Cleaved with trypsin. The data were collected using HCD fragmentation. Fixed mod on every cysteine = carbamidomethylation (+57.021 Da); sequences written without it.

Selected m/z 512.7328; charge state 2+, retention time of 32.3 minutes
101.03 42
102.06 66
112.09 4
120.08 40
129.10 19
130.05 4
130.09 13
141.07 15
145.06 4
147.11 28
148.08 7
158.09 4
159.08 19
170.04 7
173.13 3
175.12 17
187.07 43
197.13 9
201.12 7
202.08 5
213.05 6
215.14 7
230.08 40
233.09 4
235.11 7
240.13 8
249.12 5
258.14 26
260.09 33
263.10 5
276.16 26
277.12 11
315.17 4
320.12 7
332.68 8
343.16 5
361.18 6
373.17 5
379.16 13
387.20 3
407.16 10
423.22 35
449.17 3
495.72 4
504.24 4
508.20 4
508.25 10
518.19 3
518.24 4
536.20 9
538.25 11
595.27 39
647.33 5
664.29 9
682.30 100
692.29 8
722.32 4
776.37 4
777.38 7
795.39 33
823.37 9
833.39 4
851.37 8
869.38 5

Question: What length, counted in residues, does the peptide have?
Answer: Residue count: 9.

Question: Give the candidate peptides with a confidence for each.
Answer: (+43.01)-GELSGDFEK
How sure: confident, 99%

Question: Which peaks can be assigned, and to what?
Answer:
| m/z | ion |
|---|---|
| 101.03 | b(1) |
| 102.06 | imm(E) |
| 120.08 | imm(F) |
| 129.10 | y(1)-H2O |
| 130.09 | y(1)-NH3 |
| 145.06 | internal SG |
| 147.11 | y(1) |
| 173.13 | internal LS-CO |
| 201.12 | internal LS |
| 202.08 | a(2) |
| 230.08 | b(2) |
| 235.11 | internal DF-CO |
| 249.12 | internal FE-CO |
| 258.14 | y(2)-H2O |
| 260.09 | internal SGD |
| 263.10 | internal DF |
| 276.16 | y(2) |
| 277.12 | internal FE |
| 315.17 | a(3) |
| 320.12 | internal GDF |
| 343.16 | b(3) |
| 373.17 | internal LSGD |
| 407.16 | internal SGDF |
| 423.22 | y(3) |
| 449.17 | internal GDFE |
| 538.25 | y(4) |
| 595.27 | y(5) |
| 664.29 | y(6)-H2O |
| 682.30 | y(6) |
| 777.38 | y(7)-H2O |
| 795.39 | y(7) |

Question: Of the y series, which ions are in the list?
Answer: y1, y2, y3, y4, y5, y6 and y7.

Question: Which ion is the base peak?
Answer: The peak at m/z 682.30 is the ion y(6), which here means the last 6 residues (SGDFEK), charge 1+.

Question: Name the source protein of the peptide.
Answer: Annexin A6 (ANXA6, P08133), residues 232 to 240.

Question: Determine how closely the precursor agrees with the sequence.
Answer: The calculated value is m/z 512.7327, and the resulting error is +0.1 ppm.